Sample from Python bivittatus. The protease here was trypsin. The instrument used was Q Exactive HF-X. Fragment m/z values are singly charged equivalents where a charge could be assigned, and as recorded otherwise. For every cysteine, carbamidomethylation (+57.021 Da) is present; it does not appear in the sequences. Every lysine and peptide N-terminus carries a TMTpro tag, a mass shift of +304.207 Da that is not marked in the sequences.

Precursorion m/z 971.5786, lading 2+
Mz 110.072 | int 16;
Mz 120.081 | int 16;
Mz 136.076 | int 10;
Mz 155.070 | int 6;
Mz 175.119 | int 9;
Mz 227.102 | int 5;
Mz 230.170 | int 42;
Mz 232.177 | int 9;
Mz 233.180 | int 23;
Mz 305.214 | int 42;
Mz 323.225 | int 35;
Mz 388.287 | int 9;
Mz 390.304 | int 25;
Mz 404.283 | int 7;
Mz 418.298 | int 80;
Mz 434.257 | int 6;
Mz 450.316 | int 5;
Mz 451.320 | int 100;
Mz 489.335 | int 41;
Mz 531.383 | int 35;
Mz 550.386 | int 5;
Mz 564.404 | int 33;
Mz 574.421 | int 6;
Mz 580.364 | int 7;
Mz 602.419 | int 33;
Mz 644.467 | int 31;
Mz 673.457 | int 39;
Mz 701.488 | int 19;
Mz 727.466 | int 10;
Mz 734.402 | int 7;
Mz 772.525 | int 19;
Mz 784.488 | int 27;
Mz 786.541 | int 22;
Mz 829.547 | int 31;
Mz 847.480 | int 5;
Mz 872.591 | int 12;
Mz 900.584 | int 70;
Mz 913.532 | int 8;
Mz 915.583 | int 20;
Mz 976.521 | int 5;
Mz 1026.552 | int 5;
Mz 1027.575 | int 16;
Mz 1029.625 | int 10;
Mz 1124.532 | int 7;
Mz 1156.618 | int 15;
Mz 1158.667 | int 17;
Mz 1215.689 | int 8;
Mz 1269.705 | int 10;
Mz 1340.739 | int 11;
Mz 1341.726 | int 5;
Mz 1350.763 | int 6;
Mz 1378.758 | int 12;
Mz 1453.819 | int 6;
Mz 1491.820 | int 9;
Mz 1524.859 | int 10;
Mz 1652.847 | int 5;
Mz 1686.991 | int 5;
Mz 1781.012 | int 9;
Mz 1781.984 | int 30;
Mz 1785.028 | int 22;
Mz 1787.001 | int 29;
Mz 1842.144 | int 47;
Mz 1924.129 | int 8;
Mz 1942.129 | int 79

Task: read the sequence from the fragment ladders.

The precursor sits at m/z 971.5786 with charge 2+, so the neutral mass is 1941.143 Da.

Reading from the C-terminal end, the y series starts at water plus a proton (19.018):
y1 451.320: +432.302 = K(+304.21)
y2 564.404: +113.084 = L/I
y3 727.466: +163.062 = Y
y4 784.488: +57.022 = G
y5 913.532: +129.044 = E
y6 1027.575: +114.043 = N
y7 1156.618: +129.043 = E
y8 1269.705: +113.087 = L/I
y9 1340.739: +71.034 = A
y10 1453.819: +113.080 = L/I
y11 1524.859: +71.040 = A
The last y ion falls 417.29 short of MH+, which corresponds to L/I with the terminal +304.21

The b series goes from the N-terminus, and its starting value is a proton (1.007):
b1 418.298: +417.291 = L/I with the terminal +304.21
b2 489.335: +71.037 = A
b3 602.419: +113.084 = L/I
b4 673.457: +71.038 = A
b5 786.541: +113.084 = L/I
b6 915.583: +129.042 = E
b7 1029.625: +114.042 = N
b8 1158.667: +129.042 = E
b9 1215.689: +57.022 = G
b10 1378.758: +163.069 = Y
How far from the last b ion to MH+ minus water? 545.38 = a gap, perhaps K(+304.21) + L/I

The matched peptide is LALALENEGYIK, calculated mass 1941.143 Da. Caveat: nothing in these steps tells L from I.

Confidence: 0.99
Ions assigned: 136.076 (imm Y), 305.214 (tag ion), 390.304 (a1), 418.298 (b1), 451.320 (y1), 489.335 (b2), 564.404 (y2), 574.421 (a3), 602.419 (b3), 673.457 (b4), 727.466 (y3), 784.488 (y4), 786.541 (b5), 913.532 (y5), 915.583 (b6), 1027.575 (y6), 1029.625 (b7), 1156.618 (y7), 1158.667 (b8), 1215.689 (b9), 1269.705 (y8), 1340.739 (y9), 1350.763 (a10), 1378.758 (b10), 1453.819 (y10), 1524.859 (y11)